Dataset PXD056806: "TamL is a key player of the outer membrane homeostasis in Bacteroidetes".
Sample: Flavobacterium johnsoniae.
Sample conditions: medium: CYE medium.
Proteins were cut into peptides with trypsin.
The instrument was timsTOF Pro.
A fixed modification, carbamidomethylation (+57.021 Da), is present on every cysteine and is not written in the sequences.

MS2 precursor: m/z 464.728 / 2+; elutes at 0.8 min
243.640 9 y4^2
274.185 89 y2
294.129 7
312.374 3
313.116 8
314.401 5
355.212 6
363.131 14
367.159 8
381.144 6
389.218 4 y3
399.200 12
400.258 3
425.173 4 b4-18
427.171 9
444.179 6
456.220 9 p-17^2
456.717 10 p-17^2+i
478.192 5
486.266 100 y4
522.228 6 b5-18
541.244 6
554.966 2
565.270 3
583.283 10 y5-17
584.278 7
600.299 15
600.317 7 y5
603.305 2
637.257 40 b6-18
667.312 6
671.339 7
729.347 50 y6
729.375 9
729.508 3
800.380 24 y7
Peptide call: QAENPDVR (prob. 99%)
Modified residues: none
Molecular formula: C37H61N13O15
Monoisotopic mass: 927.4410 Da
Intensity explained: 70%
Cleavages seen: 6 of 7
Neutral mass: 927.441 Da